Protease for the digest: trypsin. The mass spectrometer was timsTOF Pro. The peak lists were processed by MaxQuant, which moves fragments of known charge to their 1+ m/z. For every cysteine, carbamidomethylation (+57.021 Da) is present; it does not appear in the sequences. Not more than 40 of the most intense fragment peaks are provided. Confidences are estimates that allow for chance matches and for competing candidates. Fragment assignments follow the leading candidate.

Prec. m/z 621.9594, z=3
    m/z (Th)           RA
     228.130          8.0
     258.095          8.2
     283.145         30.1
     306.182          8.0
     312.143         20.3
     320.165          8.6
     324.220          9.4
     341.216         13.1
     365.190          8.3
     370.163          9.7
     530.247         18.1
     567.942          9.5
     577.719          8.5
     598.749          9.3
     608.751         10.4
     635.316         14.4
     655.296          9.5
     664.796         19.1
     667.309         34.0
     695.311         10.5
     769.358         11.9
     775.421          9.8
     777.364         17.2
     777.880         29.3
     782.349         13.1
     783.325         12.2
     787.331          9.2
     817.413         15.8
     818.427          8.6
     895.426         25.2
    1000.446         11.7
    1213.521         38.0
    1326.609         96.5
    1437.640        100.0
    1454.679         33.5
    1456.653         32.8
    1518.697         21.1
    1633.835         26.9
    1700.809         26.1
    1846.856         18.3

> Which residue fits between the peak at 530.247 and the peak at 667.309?
The distance between the peaks is 137.062, which fits the residue mass of histidine (H), 137.059.

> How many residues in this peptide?
15 residues long.

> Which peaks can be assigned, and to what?
- a(2)+, 283.145
- VQL internal, 341.216
- y(4)+, 530.247
- y(10)-NH3++, 598.749
- y(11)-NH3++, 655.296
- y(5)+, 667.309
- y(13)++, 777.364
- y(6)+, 782.349
- y(7)+, 895.426
- y(10)+, 1213.521
- y(11)+, 1326.609
- y(12)-NH3+, 1437.640
- y(12)+, 1454.679
- y(14)+, 1700.809

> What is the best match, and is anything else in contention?
YFVQLCSALDHMHSR (confidence 0.95); else YFVQLCSAVEHMHSR (confidence 0.05)